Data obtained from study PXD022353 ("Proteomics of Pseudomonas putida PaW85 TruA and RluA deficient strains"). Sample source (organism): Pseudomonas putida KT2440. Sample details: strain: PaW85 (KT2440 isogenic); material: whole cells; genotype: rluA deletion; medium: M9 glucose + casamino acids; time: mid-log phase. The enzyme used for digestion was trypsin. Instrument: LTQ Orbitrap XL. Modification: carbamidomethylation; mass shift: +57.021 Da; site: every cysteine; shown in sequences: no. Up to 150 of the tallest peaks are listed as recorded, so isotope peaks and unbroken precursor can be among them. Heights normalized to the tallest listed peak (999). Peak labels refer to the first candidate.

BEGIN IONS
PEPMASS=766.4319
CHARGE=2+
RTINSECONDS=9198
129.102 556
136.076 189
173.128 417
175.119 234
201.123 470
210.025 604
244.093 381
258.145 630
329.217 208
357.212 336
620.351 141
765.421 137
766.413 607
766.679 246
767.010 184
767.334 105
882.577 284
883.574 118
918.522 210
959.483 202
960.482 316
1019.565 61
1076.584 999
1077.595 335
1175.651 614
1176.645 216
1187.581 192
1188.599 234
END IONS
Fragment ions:
173.13: a(2)+
175.12: y(1)+
201.12: b(2)+
258.15: b(3)+
329.22: a(4)+
357.21: b(4)+
620.35: y(6)+
918.52: y(9)+
1019.57: y(10)+
1076.58: y(11)+
1077.60: y(11)+ M+1
1175.65: y(12)+
1176.65: y(12)+ M+1
Top hit: TVGVVGTGQIGVAFAR
How sure: 99%
Chemical formula: C68H114N20O20; Calculated monoisotopic mass: 1530.8518 Da; Share of listed intensity explained: 53%; Bond coverage: 8 of 15; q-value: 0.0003; Protein: D-lactate dehydrogenase (ldhA, Q88MC4); Order taken from the database: T1-V2, G8-I10, G11-A15